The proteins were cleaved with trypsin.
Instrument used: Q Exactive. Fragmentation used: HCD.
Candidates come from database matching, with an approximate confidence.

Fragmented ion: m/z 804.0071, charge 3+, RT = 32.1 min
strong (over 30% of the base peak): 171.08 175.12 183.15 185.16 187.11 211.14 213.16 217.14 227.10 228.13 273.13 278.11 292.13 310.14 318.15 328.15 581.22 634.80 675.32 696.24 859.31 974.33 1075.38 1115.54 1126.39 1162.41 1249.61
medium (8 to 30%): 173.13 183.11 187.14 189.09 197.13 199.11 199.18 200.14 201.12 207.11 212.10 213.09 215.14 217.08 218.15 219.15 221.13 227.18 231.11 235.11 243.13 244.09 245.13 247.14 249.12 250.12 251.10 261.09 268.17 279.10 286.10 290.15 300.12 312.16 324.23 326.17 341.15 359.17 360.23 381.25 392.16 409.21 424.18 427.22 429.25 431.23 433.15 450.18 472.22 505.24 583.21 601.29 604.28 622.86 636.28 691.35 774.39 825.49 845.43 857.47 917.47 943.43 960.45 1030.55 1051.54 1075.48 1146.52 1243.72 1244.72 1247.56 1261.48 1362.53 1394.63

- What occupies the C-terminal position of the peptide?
  R (arginine).

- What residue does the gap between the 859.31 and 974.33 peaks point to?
  The residue mass of aspartate (D) is 115.03, which matches the gap of 115.02.

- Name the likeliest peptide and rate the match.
  SVMINYNPETVSTDYDMC(+57.02)DR - almost certain, 99%

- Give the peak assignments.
  175.12: y1 | 290.15: y2 | 450.18: y3 | 581.22: y4 | 696.24: y5 | 859.31: y6 | 974.33: y7 | 1075.38: y8 | 1162.41: y9 | 1261.48: y10 | 1362.53: y11 | 187.11: b2 | 318.15: b3 | 431.23: b4 | 433.15: y3-NH3 | 310.14: internal-PET-H2O | 328.15: internal-PET | 341.15: internal-NPE | 359.17: internal-MIN | 392.16: internal-NYN | 427.22: internal-PETV | 505.24: internal-INYN